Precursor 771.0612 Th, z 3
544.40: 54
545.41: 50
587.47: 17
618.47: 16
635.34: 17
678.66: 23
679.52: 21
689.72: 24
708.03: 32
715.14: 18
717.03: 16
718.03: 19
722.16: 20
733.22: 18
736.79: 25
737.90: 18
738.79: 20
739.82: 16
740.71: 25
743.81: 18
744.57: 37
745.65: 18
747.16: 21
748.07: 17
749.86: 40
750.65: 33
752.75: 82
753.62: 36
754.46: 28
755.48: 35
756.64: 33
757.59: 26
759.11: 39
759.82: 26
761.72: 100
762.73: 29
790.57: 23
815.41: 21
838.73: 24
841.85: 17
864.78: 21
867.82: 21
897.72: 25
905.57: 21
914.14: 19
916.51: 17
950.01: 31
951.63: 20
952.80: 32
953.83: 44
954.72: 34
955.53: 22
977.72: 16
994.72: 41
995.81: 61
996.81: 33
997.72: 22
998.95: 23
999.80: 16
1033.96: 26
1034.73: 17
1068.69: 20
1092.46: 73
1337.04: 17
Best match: KGEVAVVTIGPEHGFGDVDTQR [very strong, 99%]
Modifications: none
Molecular formula: C100H159N29O34
Calculated mass: 2310.1604 Da
Precursor error: +0.6 ppm
Measured neutral mass: 2310.162 Da
Stretches of unproven order: G2-E3, V4-A5, V7-I9, G10-H13, G14-F15, V18-R22
Fragment matches: y5 618.47 | y13^2+ 708.03 | y6 733.22 | b15^2+ 761.72 | y16^2+ 864.78 | y17^2+ 914.14 | y9 994.72 | y19^2+ 998.95 | y21^2+ 1092.46

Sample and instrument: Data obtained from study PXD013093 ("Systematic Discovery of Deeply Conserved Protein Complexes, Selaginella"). In terms of species, the sample is from Selaginella moellendorffii. Sample details: run type: fraction series; material: green tissue; extract: native protein extract, size exclusion chromatography; fraction: SEC fraction 12. The digesting enzyme was trypsin. MS instrument: Orbitrap Fusion Lumos. MS2 resolution: low (0.5 m/z tolerance).